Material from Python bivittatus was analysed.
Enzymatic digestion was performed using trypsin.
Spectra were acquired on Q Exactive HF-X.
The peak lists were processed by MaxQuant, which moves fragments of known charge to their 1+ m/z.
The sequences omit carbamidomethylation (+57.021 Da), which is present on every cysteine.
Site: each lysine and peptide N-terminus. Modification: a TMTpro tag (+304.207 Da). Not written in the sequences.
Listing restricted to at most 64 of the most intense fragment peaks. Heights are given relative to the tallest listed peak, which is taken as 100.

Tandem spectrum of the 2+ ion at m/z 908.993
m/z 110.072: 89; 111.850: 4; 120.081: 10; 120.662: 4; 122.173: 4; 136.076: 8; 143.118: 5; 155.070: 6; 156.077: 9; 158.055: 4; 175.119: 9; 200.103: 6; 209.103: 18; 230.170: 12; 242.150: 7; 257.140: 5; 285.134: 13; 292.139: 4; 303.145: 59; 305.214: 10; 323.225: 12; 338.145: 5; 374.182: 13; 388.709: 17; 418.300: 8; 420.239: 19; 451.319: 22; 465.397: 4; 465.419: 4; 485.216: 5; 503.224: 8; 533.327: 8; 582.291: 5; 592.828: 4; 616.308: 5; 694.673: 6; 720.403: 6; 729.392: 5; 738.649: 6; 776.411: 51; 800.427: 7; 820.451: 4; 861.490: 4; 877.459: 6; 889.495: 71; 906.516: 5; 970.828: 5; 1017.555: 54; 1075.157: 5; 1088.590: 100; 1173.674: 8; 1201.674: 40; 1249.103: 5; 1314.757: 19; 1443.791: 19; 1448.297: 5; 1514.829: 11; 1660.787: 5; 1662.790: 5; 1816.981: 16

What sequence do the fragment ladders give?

Given a precursor m/z of 908.993 and a charge of 2+, the neutral mass equals 1815.971 Da.

Beginning at water plus a proton (19.018), read the y ions from the C-terminus:
y2 303.145: +284.127 = a gap that fits F + H (order open)
y3 374.182: +71.037 = A
y4 503.224: +129.042 = E
y5 616.308: +113.084 = L/I
y6 729.392: +113.084 = L/I
y7 800.427: +71.035 = A
Remaining mass between the last y ion and MH+: 1016.55 = a gap of unknown composition

b series, N-terminal end first, starting from the mass of a proton (1.007):
b1 420.239: +419.232 = D with the terminal +304.21
b2 533.327: +113.088 = L/I
b4 776.411: +243.084 = a gap that fits D + Q, or E + N, or G + W (order open)
b5 889.495: +113.084 = L/I
b6 1017.555: +128.060 = Q
b7 1088.590: +71.035 = A
b8 1201.674: +113.084 = L/I
b9 1314.757: +113.083 = L/I
b10 1443.791: +129.034 = E
b11 1514.829: +71.038 = A
From the end of the b ladder to the whole peptide (MH+, less water): 284.14 = a gap that fits F + H (order open)

These steps get as far as DL[gap 243.084]LQALLEA[gap 284.127], leaving the gaps open. Read L as L or I.

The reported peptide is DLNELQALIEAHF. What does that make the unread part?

243.084: NE, 243.086 by calculation
284.127: HF, 284.127 by calculation
Peptide mass: 1815.969 Da (calculated).

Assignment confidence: almost certain
Annotated peaks: y2 (303.145), y3 (374.182), y4 (503.224), y5 (616.308), y6 (729.392), y7 (800.427), b1 (420.239), b2 (533.327), b4 (776.411), b5 (889.495), b6 (1017.555), b7 (1088.590), b8 (1201.674), b9 (1314.757), b10 (1443.791), b11 (1514.829), y2-H2O (285.134), y4-H2O (485.216), a8 (1173.674), prec (1816.981), QA internal (200.103), AH internal (209.103), LQ internal (242.150), EAH internal (338.145), immonium H (110.072), immonium F (120.081), intact tag (305.214)